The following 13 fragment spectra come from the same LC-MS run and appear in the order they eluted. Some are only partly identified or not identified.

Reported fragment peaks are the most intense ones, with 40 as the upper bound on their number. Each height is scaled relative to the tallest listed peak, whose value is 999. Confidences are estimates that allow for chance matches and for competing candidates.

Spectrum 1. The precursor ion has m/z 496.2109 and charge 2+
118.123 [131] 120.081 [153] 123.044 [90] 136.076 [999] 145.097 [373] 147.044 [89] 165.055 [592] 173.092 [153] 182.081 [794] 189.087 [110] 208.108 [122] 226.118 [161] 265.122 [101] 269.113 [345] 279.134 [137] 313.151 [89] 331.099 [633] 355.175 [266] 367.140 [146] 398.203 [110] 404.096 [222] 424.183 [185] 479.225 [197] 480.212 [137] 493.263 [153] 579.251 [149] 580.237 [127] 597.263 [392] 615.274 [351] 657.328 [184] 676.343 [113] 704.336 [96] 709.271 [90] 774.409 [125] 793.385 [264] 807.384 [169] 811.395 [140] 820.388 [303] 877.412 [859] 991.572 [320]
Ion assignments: no ion series assigned
What it could be: no confident match
Precursor neutral mass: 990.407 Da

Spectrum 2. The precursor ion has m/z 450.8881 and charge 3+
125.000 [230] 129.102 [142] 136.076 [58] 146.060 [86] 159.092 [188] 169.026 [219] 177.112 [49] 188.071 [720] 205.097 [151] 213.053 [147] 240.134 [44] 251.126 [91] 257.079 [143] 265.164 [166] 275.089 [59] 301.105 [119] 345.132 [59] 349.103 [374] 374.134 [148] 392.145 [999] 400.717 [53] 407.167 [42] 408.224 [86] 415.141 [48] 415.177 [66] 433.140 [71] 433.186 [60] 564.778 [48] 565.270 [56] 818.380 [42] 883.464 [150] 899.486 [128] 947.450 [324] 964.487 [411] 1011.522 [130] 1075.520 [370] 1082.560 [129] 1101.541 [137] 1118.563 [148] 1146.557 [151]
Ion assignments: 205.10 -> y1 +W, 400.72 -> b7(2+), 1075.52 -> b9 +M[Oxidation]Q, 1146.56 -> b10 +A, 240.13 -> b2-18, 883.46 -> b8-64, 1011.52 -> b9-64, 1082.56 -> b10-64, 564.78 -> b10-18(2+), 565.27 -> b10-17(2+), 1118.56 -> a10, 159.09 -> W immonium
What it could be:
1) KEVDRTAM[Oxidation]QAW (prob. 90%)
Modifications: oxidation on M8; Monoisotopic mass: 1349.6398 Da; Bonds covered: 3 of 10; Precursor neutral mass: 1349.642 Da

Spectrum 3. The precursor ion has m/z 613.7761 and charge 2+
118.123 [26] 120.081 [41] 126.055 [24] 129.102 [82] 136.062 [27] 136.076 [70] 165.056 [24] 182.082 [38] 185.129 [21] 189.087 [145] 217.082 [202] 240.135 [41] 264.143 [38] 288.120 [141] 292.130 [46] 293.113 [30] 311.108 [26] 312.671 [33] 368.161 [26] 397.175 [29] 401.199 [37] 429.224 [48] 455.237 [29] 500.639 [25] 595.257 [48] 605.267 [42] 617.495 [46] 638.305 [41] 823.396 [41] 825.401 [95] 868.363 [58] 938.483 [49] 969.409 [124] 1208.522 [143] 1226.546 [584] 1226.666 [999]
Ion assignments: 368.16 -> y2 +YW, 638.31 -> y5 +GGR, 868.36 -> y7 +DD, 969.41 -> y8 +T, 240.14 -> b2-18, 605.27 -> precursor-17(2+), 1226.55 -> precursor, 136.08 -> Y immonium
What it could be:
1) KETDDGGRYW (prob. 90%)
Modifications: none; Monoisotopic mass: 1225.5364 Da; Bonds covered: 4 of 9; Precursor neutral mass: 1225.538 Da

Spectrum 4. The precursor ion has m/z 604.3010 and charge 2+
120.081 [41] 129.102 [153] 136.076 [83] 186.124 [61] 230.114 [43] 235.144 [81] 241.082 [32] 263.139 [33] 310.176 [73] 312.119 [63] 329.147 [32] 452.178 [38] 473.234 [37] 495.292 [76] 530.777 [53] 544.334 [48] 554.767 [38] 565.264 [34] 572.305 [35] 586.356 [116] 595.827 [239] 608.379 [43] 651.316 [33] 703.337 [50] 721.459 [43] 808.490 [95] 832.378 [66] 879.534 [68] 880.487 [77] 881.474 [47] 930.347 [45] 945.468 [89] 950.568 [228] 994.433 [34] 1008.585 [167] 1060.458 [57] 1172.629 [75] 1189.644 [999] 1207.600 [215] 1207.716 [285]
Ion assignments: 703.34 -> y5, 832.38 -> y6 +E, 945.47 -> y7 +I, 473.23 -> y7(2+), 554.77 -> y8(2+) +Y, 263.14 -> b2 +VY, 235.14 -> a2, 572.31 -> precursor-64(2+), 1207.60 -> precursor, 136.08 -> Y immonium
What it could be:
1) VYIEHRLM[Oxidation]M (prob. 75%)
2) VYIEHRLMM[Oxidation] (prob. 10%)
Positional isomers that this scan does not fully resolve.
Precursor neutral mass: 1206.587 Da
Likely co-fragmented peptide: QEAASLLGKKY (2+), giving 310.18 -> y2, 329.15 -> b3, 495.29 -> y4, 608.38 -> y5, 721.46 -> y6, 808.49 -> y7, 879.53 -> y8, 950.57 -> y9

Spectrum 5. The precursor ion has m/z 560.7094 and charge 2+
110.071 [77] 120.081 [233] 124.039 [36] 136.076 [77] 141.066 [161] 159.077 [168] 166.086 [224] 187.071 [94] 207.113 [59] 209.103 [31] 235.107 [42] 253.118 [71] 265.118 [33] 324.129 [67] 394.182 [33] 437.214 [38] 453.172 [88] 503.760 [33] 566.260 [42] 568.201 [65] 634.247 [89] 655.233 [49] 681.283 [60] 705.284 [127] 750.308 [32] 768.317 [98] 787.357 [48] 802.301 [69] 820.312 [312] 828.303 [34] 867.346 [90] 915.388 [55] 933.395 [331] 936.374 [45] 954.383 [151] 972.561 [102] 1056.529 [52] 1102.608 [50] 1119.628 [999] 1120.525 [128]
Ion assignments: no ion series assigned
What it could be: no confident match
Precursor neutral mass: 1119.404 Da
Part of the spectrum fits: GEIDAHEDSF (2+), giving 166.09 -> y1, 187.07 -> b2, 253.12 -> y2, 634.25 -> y5, 705.28 -> y6, 820.31 -> y7, 867.35 -> b8, 933.40 -> y8, 954.38 -> b9

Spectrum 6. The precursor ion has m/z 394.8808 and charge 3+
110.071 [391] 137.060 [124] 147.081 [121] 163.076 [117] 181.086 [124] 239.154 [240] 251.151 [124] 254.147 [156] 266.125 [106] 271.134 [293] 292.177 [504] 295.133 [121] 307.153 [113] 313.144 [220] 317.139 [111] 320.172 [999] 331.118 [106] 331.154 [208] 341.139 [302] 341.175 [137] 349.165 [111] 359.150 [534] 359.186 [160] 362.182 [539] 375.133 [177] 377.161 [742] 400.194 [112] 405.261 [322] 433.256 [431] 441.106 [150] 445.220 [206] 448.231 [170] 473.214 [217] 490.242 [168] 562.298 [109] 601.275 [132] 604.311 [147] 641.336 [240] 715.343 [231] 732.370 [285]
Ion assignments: no ion series assigned
What it could be: unidentified
Precursor neutral mass: 1181.621 Da

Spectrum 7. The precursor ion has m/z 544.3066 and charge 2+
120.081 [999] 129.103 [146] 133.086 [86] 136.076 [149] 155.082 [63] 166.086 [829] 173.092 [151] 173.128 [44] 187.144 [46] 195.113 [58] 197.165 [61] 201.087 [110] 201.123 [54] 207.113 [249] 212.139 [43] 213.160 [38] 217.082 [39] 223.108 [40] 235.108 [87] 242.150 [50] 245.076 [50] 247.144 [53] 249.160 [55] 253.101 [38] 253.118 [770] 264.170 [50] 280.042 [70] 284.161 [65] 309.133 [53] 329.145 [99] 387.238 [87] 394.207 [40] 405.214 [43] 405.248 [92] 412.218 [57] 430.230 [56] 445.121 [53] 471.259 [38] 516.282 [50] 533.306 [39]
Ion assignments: no ion series assigned
What it could be: unknown
Precursor neutral mass: 1086.599 Da

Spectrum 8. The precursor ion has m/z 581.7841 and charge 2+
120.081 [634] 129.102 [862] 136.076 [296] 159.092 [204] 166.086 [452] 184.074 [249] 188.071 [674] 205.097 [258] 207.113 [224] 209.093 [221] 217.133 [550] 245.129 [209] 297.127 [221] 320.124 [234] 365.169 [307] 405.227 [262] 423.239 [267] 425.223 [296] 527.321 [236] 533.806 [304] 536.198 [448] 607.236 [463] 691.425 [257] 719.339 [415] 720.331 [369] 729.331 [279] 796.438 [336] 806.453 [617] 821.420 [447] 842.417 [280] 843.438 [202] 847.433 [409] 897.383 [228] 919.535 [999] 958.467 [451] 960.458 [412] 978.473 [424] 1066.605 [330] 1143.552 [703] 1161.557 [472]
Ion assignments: 205.10 -> y1 +W, 320.12 -> y2 +D, 527.32 -> b5, 843.44 -> b8 +GQM, 958.47 -> b9 +D, 159.09 -> W immonium
What it could be:
1) KELGVGQMDW (prob. 90%)
Modifications: none; Monoisotopic mass: 1161.5488 Da; Bonds covered: 3 of 9; Precursor neutral mass: 1161.554 Da
Likely co-fragmented peptide: PFLDIQKRF (2+), giving 166.09 -> y1, 245.13 -> b2, 691.43 -> y5, 806.45 -> y6, 919.54 -> y7, 1066.61 -> y8

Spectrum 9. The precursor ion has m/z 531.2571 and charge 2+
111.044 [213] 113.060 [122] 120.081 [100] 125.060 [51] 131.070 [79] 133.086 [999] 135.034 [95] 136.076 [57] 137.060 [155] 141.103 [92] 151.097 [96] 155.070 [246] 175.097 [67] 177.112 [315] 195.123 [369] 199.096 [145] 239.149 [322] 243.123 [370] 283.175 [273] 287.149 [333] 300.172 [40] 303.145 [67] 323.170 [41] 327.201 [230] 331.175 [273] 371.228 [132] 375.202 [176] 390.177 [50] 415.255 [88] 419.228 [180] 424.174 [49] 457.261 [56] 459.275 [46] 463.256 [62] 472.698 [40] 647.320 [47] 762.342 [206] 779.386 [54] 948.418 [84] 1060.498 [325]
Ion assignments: 303.15 -> y2 +HF, 390.18 -> y3 +S, 647.32 -> y6 +SAV, 762.34 -> y7 +D, 948.42 -> y8 +W, 300.17 -> b2 +LW, 120.08 -> F immonium
What it could be:
1) LWDSAVSHF (prob. 90%)
Modifications: none; Monoisotopic mass: 1060.4978 Da; Bonds covered: 5 of 8; Precursor neutral mass: 1060.500 Da

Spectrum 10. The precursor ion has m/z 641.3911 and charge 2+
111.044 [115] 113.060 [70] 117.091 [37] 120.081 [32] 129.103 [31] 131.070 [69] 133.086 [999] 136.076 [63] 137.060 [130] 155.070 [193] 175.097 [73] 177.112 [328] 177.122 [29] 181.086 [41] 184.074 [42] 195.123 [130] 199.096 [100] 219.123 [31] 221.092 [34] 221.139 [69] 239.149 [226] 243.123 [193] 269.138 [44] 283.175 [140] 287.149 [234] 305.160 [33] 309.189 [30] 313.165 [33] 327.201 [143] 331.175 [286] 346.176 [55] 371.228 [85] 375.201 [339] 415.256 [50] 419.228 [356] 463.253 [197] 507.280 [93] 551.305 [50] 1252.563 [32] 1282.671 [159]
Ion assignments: no ion series assigned
What it could be: unknown
Precursor neutral mass: 1280.768 Da

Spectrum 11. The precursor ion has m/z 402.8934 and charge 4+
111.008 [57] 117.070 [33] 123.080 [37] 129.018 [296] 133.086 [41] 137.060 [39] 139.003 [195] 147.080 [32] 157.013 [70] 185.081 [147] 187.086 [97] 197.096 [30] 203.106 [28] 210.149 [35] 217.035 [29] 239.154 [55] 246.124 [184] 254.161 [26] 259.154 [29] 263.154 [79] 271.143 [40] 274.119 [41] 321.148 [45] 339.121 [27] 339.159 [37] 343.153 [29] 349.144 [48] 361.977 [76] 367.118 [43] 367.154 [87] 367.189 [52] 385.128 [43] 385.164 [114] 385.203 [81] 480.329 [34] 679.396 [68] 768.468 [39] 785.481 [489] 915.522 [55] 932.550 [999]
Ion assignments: no ion series assigned
What it could be: unknown
Precursor neutral mass: 1607.544 Da

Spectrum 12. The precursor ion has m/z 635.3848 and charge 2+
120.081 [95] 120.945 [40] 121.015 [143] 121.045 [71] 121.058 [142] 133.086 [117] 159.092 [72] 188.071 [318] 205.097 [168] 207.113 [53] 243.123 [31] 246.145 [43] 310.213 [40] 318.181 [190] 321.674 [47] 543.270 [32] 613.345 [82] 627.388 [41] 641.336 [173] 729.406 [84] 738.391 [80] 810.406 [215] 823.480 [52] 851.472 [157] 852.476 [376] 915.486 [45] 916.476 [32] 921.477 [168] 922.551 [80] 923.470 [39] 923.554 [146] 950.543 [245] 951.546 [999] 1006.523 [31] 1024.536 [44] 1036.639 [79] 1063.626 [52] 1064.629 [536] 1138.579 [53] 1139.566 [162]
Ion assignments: no ion series assigned
What it could be: none found
Precursor neutral mass: 1268.755 Da

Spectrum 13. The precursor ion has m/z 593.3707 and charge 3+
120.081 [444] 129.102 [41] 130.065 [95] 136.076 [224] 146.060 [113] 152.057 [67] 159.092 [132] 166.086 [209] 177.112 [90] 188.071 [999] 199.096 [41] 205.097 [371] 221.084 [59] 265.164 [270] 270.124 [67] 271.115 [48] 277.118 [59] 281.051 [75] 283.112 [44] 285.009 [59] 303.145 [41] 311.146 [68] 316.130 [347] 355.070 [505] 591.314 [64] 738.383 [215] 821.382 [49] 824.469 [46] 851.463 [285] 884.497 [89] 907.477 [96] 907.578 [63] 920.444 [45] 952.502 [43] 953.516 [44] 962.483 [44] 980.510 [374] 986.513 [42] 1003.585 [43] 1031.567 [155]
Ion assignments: no ion series assigned
What it could be: unknown
Precursor neutral mass: 1777.090 Da

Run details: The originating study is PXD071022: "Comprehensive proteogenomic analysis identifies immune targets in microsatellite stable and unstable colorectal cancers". Sample organism: Homo sapiens. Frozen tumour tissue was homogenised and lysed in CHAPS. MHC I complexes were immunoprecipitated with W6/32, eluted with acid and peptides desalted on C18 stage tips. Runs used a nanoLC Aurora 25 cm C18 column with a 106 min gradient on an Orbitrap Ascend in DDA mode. Sample details: material: primary tumor tissue (sigmoid colon); clinical group: colon adenocarcinoma; extract: HLA class I peptides (W6/32 immunoprecipitation). Enzyme: none (no digestion step). Analysis was carried out on Orbitrap Ascend.